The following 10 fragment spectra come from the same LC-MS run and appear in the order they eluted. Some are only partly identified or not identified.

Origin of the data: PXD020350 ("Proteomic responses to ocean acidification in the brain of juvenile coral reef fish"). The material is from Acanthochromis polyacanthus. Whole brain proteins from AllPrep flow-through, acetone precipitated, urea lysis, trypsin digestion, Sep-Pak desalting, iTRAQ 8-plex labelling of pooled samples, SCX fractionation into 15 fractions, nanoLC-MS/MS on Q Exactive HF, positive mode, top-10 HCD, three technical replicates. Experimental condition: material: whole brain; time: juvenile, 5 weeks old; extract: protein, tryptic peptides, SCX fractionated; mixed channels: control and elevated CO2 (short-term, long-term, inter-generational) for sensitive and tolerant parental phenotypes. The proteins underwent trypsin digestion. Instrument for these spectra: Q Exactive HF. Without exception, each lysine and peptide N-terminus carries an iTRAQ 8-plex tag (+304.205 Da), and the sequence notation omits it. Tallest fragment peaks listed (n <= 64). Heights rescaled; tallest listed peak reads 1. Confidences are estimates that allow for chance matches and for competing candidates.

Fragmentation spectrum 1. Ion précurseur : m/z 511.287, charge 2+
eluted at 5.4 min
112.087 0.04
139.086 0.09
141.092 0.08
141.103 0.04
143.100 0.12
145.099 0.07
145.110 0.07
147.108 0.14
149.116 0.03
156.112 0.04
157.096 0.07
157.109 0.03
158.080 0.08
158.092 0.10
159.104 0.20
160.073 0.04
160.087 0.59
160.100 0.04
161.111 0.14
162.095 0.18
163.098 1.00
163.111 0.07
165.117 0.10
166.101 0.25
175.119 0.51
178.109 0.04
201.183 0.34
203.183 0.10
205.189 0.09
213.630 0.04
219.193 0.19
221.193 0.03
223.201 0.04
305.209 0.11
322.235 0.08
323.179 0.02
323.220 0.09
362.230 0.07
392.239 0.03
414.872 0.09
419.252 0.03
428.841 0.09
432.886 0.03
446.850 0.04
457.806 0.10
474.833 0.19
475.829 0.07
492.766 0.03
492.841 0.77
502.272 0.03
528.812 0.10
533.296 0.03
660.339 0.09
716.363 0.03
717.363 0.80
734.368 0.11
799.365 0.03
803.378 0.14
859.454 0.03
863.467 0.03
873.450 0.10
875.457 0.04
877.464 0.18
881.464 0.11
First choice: GGGGGGSIR, about even, 60% or GGGGGGSLR, less likely, 30%
Leucine and isoleucine cannot be told apart here.
Assignments under the best match:
mz,ion
112.087,immonium R-NH3
157.109,y1-H2O
158.092,y1-NH3
175.119,y1
305.209,whole tag
362.230,b1
419.252,b2
502.272,parent-H2O 2+
533.296,b4
660.339,y8
716.363,b7-H2O
734.368,b7

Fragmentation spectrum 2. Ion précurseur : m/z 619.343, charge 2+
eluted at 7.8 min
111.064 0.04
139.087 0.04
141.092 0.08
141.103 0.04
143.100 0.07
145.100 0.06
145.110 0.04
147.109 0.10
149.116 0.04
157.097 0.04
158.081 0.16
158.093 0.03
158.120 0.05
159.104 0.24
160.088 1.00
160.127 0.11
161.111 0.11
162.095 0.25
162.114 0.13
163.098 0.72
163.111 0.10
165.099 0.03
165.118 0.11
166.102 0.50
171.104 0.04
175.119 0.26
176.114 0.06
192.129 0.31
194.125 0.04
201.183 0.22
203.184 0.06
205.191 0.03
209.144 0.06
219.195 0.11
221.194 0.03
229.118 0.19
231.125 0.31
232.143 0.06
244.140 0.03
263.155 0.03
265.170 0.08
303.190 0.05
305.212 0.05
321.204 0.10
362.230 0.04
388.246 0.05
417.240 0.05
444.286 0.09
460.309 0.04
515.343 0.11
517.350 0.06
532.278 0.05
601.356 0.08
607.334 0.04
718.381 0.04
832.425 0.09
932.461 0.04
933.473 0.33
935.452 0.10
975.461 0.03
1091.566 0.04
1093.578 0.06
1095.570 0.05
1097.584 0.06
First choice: TNSVSAAQR, highly likely, 90%
Chemical formula: C43[13C]7H88N17[15N]O18; Share of listed intensity explained: 7%; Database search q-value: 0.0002; Organism: Acanthochromis polyacanthus; Residues the ladder does not order: S5-Q8
Assignments:
mz,ion
158.093,y1-NH3
175.119,y1
305.212,whole tag
532.278,y5
607.334,b3
718.381,y7
832.425,y8

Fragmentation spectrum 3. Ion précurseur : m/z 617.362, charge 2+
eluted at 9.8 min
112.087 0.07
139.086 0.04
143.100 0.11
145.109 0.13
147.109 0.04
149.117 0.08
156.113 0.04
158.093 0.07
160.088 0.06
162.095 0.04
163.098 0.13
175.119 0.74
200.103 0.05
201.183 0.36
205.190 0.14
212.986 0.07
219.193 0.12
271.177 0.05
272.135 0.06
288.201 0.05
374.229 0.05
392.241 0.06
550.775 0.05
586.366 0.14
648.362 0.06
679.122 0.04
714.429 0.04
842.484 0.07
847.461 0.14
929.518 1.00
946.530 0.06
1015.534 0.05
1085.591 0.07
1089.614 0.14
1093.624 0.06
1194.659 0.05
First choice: SQQAQVIR, almost certain, 99%
Chemical formula: C45[13C]7H92N17[15N]O16; Share of listed intensity explained: 57%; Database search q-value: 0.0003; Organism: Acanthochromis polyacanthus; Residues the ladder does not order: A4-Q5
Assignments:
mz,ion
112.087,immonium R-NH3
158.093,y1-NH3
175.119,y1
200.103,int(QA)
271.177,y2-NH3
288.201,y2
392.241,b1
586.366,y5
648.362,b3
714.429,y6
842.484,y7
847.461,b5
929.518,b6-NH3
946.530,b6

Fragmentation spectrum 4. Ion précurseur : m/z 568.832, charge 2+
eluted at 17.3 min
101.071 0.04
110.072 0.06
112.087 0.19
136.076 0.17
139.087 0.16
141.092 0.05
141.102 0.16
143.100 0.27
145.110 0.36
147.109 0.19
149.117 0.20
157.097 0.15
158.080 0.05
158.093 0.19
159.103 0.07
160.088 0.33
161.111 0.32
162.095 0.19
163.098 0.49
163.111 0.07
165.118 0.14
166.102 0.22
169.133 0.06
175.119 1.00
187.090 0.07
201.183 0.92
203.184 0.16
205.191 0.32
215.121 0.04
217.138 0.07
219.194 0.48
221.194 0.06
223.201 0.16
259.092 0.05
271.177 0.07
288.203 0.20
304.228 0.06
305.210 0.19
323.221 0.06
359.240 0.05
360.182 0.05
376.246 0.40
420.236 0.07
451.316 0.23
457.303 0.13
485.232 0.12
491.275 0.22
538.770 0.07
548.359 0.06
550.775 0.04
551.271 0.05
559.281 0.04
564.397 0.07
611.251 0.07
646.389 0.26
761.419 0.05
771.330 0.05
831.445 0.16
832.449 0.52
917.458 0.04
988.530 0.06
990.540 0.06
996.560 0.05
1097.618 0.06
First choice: ADVTSALR, almost certain, 98%
Chemical formula: C41[13C]7H85N14[15N]O16; Share of listed intensity explained: 27%; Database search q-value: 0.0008; Organism: Acanthochromis polyacanthus; Residues the ladder does not order: V3-S5
Assignments:
mz,ion
112.087,immonium R-NH3
158.093,y1-NH3
175.119,y1
271.177,y2-NH3
288.203,y2
305.210,whole tag
359.240,y3
376.246,b1
491.275,b2
646.389,y6
761.419,y7
831.445,b6-H2O

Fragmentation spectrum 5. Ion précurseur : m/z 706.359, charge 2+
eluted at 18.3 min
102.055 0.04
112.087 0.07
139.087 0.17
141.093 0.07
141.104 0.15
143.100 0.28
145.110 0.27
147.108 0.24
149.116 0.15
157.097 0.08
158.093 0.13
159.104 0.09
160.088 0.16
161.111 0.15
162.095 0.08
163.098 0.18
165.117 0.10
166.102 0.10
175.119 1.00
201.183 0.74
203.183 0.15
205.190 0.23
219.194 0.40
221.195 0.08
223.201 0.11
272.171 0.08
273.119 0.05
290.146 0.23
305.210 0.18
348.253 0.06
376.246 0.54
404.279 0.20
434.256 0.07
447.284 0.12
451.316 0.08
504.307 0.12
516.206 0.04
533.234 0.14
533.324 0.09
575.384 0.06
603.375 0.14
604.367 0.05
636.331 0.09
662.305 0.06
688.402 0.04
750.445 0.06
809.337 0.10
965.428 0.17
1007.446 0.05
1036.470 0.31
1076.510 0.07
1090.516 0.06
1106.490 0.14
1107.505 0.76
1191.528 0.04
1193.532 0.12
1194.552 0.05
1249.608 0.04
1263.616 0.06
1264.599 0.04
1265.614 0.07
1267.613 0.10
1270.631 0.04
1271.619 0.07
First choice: AAGVFENEDR, almost certain, 99%
Chemical formula: C53[13C]7H94N17[15N]O21; Share of listed intensity explained: 36%; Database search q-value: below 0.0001; Organism: Acanthochromis polyacanthus; Residues the ladder does not order: N7-E8
Assignments:
mz,ion
102.055,immonium E
112.087,immonium R-NH3
158.093,y1-NH3
175.119,y1
273.119,y2-NH3
290.146,y2
305.210,whole tag
348.253,a1
376.246,b1
447.284,b2
504.307,b3
516.206,y4-NH3
533.234,y4
575.384,a4
603.375,b4
750.445,b5
809.337,y6
965.428,y8
1036.470,y9

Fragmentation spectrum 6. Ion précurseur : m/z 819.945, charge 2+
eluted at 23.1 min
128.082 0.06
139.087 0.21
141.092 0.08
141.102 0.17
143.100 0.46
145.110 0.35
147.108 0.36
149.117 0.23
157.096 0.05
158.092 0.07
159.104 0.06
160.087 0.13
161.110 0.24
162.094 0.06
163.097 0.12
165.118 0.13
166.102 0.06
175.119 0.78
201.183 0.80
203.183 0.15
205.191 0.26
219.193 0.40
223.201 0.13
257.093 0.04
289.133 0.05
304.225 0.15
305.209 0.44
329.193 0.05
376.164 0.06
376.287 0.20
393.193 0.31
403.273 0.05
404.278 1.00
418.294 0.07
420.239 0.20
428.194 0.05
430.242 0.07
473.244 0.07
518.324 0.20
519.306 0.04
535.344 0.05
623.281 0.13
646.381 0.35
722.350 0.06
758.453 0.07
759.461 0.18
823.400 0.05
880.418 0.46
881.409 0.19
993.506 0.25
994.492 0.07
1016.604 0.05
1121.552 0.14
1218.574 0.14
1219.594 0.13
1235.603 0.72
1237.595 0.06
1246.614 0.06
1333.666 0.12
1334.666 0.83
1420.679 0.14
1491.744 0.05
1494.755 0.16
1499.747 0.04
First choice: VNQIGTVTESMR, almost certain, 99%
Chemical formula: C61[13C]7H119N20[15N]O23S; Share of listed intensity explained: 40%; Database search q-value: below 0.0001; Residues the ladder does not order: T8-E9, S10-M11
Assignments:
mz,ion
158.092,y1-NH3
175.119,y1
289.133,y2-NH3
376.164,y3-NH3
376.287,a1
393.193,y3
404.278,b1
518.324,b2
623.281,y5
646.381,b3
722.350,y6
759.461,b4
823.400,y7
880.418,y8
993.506,y9
1016.604,b7
1121.552,y10
1218.574,y11-NH3
1235.603,y11

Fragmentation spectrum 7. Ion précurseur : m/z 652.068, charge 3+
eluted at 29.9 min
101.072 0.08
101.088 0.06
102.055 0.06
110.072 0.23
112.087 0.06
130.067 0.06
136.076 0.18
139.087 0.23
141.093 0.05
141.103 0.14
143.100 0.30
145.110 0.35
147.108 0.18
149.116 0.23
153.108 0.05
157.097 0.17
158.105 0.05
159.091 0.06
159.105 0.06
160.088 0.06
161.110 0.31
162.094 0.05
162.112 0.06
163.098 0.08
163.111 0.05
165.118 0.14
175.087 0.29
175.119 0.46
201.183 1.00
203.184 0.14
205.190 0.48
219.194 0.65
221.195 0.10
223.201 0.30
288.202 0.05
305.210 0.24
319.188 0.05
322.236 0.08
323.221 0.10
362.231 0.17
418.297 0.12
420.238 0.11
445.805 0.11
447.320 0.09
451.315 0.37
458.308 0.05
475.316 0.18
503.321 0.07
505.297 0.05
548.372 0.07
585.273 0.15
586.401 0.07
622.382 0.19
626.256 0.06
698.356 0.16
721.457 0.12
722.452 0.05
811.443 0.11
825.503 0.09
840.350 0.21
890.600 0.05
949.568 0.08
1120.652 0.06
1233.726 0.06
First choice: GLFVIDDKGILR, almost certain, 99%
Chemical formula: C76[13C]14H152N22[15N]2O23; Share of listed intensity explained: 21%; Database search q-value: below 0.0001; Organism: Acanthochromis polyacanthus; Residues the ladder does not order: G9-I10
Assignments:
mz,ion
112.087,immonium R-NH3
175.119,y1
288.202,y2
305.210,whole tag
362.231,b1
445.805,y5 2+
447.320,a2
458.308,y4
475.316,b2
503.321,y6 2+
622.382,b3
721.457,b4
825.503,b10-NH3 2+
890.600,y5
949.568,b6
1120.652,y7
1233.726,y8

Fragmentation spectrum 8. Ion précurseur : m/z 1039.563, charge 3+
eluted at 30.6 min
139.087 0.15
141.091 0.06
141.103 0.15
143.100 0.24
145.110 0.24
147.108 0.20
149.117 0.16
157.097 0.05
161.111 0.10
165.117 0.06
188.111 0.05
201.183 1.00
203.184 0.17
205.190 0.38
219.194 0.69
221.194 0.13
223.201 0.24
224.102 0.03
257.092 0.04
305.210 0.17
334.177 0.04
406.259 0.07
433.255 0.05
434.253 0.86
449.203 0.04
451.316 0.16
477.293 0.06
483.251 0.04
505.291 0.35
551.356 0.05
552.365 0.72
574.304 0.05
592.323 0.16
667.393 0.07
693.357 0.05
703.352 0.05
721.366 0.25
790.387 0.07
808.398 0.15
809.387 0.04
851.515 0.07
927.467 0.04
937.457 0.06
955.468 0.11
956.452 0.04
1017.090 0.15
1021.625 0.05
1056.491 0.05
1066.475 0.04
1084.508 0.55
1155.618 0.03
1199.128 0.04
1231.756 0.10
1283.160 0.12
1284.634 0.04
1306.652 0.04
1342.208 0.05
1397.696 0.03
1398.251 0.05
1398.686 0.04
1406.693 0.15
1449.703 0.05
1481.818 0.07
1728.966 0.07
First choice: EASESFEPGSIQYRPIGIALDTK, almost certain, 99%
Chemical formula: C125[13C]14H222N34[15N]2O44; Share of listed intensity explained: 46%; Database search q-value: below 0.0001; Residues the ladder does not order: P8-R14, P15-I16, G17-I18, A19-L20
Assignments:
mz,ion
305.210,whole tag
406.259,a1
434.253,b1
451.316,y1
477.293,a2
505.291,b2
552.365,y2
592.323,b3
667.393,y3
703.352,b4-H2O
721.366,b4
790.387,b5-H2O
808.398,b5
851.515,y5
927.467,a6
937.457,b6-H2O
955.468,b6
1017.090,y16 2+
1021.625,y7
1084.508,b7
1231.756,y9
1283.160,b21 2+
1342.208,y22 2+

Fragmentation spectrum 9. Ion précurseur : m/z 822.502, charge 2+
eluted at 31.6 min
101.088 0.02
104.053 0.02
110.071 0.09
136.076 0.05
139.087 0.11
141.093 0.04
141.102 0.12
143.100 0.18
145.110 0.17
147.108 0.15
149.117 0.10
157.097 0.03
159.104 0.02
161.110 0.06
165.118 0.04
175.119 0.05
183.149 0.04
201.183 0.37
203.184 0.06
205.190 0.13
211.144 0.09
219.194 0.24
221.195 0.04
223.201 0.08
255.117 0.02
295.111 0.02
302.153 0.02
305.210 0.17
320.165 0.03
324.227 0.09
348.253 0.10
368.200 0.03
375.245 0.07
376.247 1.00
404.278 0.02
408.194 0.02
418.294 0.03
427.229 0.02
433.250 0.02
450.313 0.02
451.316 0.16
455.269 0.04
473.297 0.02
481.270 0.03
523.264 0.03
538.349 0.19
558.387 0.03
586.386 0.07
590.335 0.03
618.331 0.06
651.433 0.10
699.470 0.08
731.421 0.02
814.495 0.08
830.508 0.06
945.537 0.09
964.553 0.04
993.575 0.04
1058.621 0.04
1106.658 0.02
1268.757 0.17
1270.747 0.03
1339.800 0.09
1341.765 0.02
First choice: APLIMYISK, almost certain, 99%
Chemical formula: C63[13C]14H130N16[15N]2O18S; Share of listed intensity explained: 52%; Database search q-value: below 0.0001; Residues the ladder does not order: none
Assignments:
mz,ion
104.053,immonium M
136.076,immonium Y
183.149,int(PL-CO)
211.144,int(PL)
295.111,int(MY)
305.210,whole tag
324.227,int(PLI)
348.253,a1
376.247,b1
408.194,int(IMY)
451.316,y1
455.269,int(PLIM)
473.297,b2
538.349,y2
558.387,a3
586.386,b3
618.331,int(PLIMY)
651.433,y3
699.470,b4
814.495,y4
830.508,b5
945.537,y5
993.575,b6
1058.621,y6
1106.658,b7
1268.757,y8

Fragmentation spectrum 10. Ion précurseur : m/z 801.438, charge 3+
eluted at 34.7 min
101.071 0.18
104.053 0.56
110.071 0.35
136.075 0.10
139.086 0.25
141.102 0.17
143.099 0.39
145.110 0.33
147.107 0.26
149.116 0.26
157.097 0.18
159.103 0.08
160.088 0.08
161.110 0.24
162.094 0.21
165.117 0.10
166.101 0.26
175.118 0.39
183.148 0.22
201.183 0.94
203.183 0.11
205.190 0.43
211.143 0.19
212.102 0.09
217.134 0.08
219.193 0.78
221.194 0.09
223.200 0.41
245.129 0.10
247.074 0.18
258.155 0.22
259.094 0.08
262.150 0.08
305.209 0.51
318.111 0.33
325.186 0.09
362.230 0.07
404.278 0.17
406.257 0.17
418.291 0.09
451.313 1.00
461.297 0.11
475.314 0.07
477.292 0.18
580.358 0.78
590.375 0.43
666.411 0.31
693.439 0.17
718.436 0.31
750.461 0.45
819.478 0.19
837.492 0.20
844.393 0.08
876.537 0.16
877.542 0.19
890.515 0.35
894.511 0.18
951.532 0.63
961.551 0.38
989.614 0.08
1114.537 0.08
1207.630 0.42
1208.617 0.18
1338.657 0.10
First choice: TAIQTAAMDMLGGSGIEK, highly likely, 90%
Chemical formula: C88[13C]14H176N26[15N]2O33S2; Share of listed intensity explained: 45%; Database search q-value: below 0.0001; Organism: Acanthochromis polyacanthus; Residues the ladder does not order: M8-D9
Assignments:
mz,ion
101.071,immonium Q
104.053,immonium M
305.209,whole tag
318.111,int(AMD)
406.257,b1
451.313,y1
477.292,b2
580.358,y2
590.375,b3
693.439,y3
718.436,b4
750.461,y4
819.478,b5
837.492,y5
890.515,b6
894.511,y6
951.532,y7
961.551,b7
1207.630,b9
1338.657,b10